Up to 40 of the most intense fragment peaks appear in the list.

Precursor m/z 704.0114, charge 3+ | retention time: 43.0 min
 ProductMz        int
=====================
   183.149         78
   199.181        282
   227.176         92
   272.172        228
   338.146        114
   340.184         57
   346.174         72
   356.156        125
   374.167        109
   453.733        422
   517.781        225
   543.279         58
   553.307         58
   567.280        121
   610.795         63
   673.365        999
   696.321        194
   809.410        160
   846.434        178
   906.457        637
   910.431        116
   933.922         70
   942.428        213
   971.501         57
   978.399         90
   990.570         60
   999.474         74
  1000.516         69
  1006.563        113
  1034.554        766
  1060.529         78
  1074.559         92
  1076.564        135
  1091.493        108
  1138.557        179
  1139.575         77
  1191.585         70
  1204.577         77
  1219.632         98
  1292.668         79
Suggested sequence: IIC[+57.0215]M[+15.9949]GAKEN[+0.9840]GLPLEYQEK
Reliability: 0.90
Formula: C91H148N22O31S2 | Theoretical neutral mass: 2109.0122 Da | Error: +0.1 ppm | Intensity explained: 40% | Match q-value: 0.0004 | Source protein: Gamma-glutamylcyclotransferase (GGCT, O75223) | Species: Homo sapiens | Observed mass: 2109.012 Da | Order not fixed by the main ion series: C3-E8, Y15-K18
Assignments:
* 199.181 = a2
* 227.176 = b2
* 340.184 = internal PLE
* 453.733 = y7++
* 567.280 = y4
* 696.321 = y5
* 809.410 = y6
* 906.457 = y7
* 910.431 = y16-CH4SO++
* 933.922 = y16-NH3++
* 942.428 = y16++
* 1076.564 = y9
* 1091.493 = b10
* 1191.585 = y10
* 1204.577 = b11

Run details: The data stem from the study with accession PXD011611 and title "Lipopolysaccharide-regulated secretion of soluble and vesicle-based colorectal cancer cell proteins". Biological source: Homo sapiens. Recorded for this sample: health: colorectal cancer. Digestion was done with trypsin. Spectra were acquired by HCD fragmentation; the instrument was Q Exactive.